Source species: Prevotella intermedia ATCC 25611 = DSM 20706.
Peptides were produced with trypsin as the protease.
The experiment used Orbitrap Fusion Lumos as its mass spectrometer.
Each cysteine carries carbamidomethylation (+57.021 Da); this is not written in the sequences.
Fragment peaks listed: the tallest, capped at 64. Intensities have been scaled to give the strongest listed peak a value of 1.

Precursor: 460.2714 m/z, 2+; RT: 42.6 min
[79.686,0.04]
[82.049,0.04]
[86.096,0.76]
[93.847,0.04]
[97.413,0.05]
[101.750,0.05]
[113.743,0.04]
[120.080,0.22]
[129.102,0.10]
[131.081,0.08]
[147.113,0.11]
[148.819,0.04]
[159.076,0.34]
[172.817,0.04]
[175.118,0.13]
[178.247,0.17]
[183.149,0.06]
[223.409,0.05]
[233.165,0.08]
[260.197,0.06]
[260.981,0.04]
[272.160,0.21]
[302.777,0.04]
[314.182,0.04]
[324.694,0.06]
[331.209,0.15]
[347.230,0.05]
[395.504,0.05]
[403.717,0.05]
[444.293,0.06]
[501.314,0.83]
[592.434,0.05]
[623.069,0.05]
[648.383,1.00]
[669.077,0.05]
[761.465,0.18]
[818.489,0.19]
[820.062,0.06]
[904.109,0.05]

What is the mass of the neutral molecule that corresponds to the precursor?
In daltons, 918.528, from (m/z − 1.00728) × 2.

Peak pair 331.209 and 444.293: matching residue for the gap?
The gap amounts to 113.084; the matching residue is leucine or isoleucine (L/I) at residue mass 113.084.

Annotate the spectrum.
175.118 = y1, 331.209 = y3, 444.293 = y4, 501.314 = y5, 648.383 = y6, 324.694 = y6++, 761.465 = y7, 818.489 = y8, 159.076 = b2, 272.160 = b3, 314.182 = y3-NH3, 131.081 = a2, 86.096 = imm(L/I), 120.080 = imm(F)

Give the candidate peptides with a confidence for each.
TGLFGLGVR, 99%

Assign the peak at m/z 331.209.
m/z 331.209 is labelled y3, which refers to the last 3 residues (GVR), charge 1+.

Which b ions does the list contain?
b2 and b3.

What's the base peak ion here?
Peak m/z 648.383 -> y6: the last 6 residues (FGLGVR), charge 1+.